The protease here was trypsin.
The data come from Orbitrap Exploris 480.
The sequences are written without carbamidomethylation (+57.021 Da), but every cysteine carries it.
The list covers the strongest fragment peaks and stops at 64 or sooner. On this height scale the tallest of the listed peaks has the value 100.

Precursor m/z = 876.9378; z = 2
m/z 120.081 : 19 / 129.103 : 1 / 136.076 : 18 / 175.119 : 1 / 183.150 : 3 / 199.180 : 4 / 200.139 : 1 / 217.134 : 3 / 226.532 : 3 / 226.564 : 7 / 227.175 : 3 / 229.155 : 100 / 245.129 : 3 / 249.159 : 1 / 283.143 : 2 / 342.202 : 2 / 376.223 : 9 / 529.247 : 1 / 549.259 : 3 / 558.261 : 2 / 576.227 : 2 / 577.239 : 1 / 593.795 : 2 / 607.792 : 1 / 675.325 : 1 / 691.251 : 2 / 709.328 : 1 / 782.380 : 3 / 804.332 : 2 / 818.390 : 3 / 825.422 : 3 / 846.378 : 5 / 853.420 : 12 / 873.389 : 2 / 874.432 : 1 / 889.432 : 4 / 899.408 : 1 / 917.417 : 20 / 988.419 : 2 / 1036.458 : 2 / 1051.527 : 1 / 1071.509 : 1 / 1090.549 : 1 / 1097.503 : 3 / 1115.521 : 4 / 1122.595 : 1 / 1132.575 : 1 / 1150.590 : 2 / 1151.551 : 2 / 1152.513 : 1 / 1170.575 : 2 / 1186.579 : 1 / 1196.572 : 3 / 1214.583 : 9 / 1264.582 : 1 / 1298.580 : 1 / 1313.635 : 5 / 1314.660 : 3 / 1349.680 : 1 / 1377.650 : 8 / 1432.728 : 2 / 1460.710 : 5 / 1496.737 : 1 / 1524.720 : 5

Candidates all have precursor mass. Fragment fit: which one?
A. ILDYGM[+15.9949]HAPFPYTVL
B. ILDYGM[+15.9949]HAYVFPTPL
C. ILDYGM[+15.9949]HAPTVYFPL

The answer is ILDYGM[+15.9949]HAPTVYFPL, option C. Matches among the b and y ions: 5 for A, 7 for B and 13 for C.

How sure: very strong
Fragment annotation:
- y2, 229.155
- y3, 376.223
- b2, 227.175
- b3, 342.202
- b6, 709.328
- b7, 846.378
- b8, 917.417
- b10, 1115.521
- b10^2, 558.261
- b11, 1214.583
- b11^2, 607.792
- b12, 1377.650
- b13, 1524.720
- b7-CH4SO, 782.380
- b8-CH4SO, 853.420
- b8-H2O, 899.408
- b10-H2O, 1097.503
- b10-H2O^2, 549.259
- b11-CH4SO, 1150.590
- b11-H2O, 1196.572
- b13-CH4SO, 1460.710
- a2, 199.180
- a7, 818.390
- internal FP-CO, 217.134
- internal FP, 245.129
- imm F, 120.081
- imm Y, 136.076